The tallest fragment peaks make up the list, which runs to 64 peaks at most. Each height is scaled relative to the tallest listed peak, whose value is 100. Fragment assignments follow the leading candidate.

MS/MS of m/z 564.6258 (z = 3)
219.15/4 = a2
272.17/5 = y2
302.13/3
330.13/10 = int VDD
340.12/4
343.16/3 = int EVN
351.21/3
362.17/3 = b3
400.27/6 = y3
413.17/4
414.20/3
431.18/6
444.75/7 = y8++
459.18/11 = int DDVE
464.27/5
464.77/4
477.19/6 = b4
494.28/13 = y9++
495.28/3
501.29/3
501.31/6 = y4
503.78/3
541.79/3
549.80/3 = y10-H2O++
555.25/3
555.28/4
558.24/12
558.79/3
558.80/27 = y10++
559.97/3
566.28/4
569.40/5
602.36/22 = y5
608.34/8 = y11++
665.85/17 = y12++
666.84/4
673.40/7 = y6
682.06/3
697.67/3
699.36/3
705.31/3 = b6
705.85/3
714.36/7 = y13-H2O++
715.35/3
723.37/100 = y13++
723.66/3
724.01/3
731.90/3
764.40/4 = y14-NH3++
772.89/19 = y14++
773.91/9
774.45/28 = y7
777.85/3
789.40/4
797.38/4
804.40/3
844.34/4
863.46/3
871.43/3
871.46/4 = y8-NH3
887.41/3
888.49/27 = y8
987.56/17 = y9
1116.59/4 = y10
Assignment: FVDDVEVNTATTKPR, 99%
PTMs: none
Mass error: +1.7 ppm
Intensity explained: 72%
Cleavages seen: 13 of 14
Protein's organism: Bos taurus
Measured neutral mass: 1690.856 Da
Specificity: one end was not made by the enzyme

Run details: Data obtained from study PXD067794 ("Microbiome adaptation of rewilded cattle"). Biological source: Bos taurus. Sample conditions: material: feces; setting: rewilded free-ranging herd, forest and coastal foraging; extract: microbial cell protein, in-gel tryptic digest. enzyme=trypsin. For these measurements the instrument was timsTOF Pro.